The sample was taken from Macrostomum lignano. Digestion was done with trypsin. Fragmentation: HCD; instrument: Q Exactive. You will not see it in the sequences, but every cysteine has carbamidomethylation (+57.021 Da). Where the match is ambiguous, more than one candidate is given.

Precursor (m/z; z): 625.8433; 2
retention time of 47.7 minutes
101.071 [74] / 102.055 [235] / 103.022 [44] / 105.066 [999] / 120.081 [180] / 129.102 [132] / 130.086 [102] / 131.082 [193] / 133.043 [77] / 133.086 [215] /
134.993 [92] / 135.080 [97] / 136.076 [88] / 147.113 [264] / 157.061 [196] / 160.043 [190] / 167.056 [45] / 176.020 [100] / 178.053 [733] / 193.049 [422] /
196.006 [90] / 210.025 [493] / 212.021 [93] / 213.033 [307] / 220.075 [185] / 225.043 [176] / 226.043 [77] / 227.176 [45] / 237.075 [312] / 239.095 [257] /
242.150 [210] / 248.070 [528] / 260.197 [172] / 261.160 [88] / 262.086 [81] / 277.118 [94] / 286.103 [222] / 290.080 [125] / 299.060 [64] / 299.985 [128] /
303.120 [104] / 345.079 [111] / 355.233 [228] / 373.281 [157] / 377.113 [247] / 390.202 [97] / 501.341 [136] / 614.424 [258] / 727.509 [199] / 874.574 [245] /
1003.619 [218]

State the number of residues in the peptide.
Residues: 10.

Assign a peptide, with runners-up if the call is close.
{"SCEFLLQLLK": "99%"}

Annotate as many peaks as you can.
mz,ion
101.071,immonium Q
102.055,immonium E
120.081,immonium F
129.102,y1-H2O
130.086,y1-NH3
133.043,immonium C(cam)
147.113,y1
220.075,a2
248.070,b2
260.197,y2
355.233,internal LLQ
373.281,y3
377.113,b3
390.202,internal EFL
501.341,y4
614.424,y5
727.509,y6
874.574,y7
1003.619,y8